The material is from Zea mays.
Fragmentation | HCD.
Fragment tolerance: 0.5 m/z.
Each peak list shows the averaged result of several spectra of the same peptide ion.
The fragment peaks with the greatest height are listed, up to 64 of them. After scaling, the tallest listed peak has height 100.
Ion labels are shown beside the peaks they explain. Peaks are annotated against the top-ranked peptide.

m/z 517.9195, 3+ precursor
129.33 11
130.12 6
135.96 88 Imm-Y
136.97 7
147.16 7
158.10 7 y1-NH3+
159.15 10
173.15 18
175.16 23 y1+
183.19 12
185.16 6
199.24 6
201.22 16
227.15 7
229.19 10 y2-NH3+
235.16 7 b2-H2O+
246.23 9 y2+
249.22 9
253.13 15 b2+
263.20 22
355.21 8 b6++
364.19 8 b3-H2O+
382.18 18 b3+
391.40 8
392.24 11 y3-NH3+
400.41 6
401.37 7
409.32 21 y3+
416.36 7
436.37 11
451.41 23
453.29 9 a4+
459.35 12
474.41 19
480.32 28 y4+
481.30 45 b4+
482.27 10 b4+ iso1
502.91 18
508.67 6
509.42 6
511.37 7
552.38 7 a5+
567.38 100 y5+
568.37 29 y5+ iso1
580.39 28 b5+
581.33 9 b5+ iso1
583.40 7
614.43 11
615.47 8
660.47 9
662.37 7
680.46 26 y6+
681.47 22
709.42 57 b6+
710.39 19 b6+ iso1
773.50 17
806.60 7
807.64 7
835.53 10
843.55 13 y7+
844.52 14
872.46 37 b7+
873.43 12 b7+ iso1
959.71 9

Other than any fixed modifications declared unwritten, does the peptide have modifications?
Modifications to report: none.

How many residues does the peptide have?
Residues: 13.

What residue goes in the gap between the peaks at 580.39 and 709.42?
The spacing of 129.03 matches glutamate (E), whose residue mass is 129.04.

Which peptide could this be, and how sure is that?
HDEVVEYLSAYAR
Match confidence: confident, 99%
Other contenders: n/a

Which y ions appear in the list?
y1, y2, y3, y4, y5, y6 and y7.

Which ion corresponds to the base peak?
The ion y5+ gives the peak at m/z 567.38; it corresponds to the last 5 residues (SAYAR), charge 1+.

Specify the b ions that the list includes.
b2, b3, b4, b5, b6 and b7.

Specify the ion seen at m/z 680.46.
For m/z 680.46, the assignment is y6+: the last 6 residues (LSAYAR), charge 1+.